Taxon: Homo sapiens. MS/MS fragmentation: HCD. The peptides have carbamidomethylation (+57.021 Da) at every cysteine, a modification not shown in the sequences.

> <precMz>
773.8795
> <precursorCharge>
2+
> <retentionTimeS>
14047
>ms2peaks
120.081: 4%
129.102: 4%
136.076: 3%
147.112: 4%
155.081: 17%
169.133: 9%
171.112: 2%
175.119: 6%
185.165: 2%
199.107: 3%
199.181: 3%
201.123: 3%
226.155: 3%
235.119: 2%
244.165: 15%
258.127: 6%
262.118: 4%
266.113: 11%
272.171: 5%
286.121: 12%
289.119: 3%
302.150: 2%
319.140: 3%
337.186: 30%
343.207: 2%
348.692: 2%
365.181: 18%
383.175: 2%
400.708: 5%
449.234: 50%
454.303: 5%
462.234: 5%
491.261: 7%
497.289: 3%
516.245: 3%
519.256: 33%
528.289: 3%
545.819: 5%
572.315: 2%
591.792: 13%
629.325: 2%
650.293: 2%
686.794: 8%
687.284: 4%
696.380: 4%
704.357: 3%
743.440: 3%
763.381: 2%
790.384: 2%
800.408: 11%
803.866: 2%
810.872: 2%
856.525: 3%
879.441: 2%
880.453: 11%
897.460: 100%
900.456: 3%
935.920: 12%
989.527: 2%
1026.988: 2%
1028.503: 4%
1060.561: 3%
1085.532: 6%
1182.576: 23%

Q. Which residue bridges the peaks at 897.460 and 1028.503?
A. That is a gap of 131.043, so it matches methionine (M) (residue mass 131.040).

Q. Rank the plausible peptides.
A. (pyro)-QGPVPGMPPMTQAPR
P(correct): 99%
Other possibilities: n/a

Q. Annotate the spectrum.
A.
mz,ion
897.46,y8
449.23,y8^2
519.26,b6
337.19,a4
1182.58,y11
365.18,b4
155.08,internal GP
591.79,y11^2
286.12,internal PGM
266.11,b3
800.41,y7
491.26,a6
175.12,y1
1085.53,y10
462.23,b5
400.71,y7^2
272.17,y2
1028.50,y9
572.32,y5
383.18,internal PGMP
650.29,b7
343.21,y3

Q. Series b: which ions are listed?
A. b3, b4, b5, b6 and b7.

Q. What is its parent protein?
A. U1 small nuclear ribonucleoprotein A (SNRPA, P09012), residues 138 to 152.

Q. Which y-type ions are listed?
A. y1, y2, y3, y5, y7, y8, y9, y10 and y11.

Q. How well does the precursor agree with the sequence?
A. Calc. m/z 773.8789, error +0.8 ppm.